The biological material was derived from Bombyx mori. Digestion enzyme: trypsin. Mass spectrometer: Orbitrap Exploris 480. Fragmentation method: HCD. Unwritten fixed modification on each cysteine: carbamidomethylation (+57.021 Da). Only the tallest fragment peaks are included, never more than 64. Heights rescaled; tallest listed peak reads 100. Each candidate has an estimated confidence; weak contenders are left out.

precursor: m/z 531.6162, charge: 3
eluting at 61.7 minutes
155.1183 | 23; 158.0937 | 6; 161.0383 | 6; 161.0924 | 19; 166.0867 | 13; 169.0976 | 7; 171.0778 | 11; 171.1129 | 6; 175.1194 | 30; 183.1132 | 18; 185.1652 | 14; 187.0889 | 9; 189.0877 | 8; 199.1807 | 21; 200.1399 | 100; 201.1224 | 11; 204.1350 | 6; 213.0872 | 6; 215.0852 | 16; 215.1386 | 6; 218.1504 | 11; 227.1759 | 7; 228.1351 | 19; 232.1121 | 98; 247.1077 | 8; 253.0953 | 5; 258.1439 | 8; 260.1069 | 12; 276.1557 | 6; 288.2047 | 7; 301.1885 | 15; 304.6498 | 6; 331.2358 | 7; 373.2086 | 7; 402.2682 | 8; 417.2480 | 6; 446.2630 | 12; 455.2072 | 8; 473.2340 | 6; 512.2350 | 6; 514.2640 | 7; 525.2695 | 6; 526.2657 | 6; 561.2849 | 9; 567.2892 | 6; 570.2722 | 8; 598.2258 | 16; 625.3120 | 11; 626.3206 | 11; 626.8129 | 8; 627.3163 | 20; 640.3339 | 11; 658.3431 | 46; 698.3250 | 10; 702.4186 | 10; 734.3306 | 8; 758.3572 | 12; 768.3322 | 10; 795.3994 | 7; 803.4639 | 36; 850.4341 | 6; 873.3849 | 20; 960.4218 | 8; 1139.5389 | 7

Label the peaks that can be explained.
276.1557  y(2)
446.2630  y(4)
561.2849  y(5)
658.3431  y(6)
795.3994  y(7)
1139.5389  y(10)
570.2722  y(10) 2+
626.8129  y(11) 2+
228.1351  b(2)
258.1439  y(2)-H2O
640.3339  y(6)-H2O
200.1399  a(2)
512.2350  int PN[+0.9840]GLE

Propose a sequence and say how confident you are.
NIILDTQHPN[+0.9840]GLEK
Confidence: 98%

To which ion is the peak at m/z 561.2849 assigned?
The m/z 561.2849 peak is y(5), meaning the last 5 residues (NGLEK), charge 1+.

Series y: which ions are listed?
y2, y4, y5, y6, y7, y10 and y11.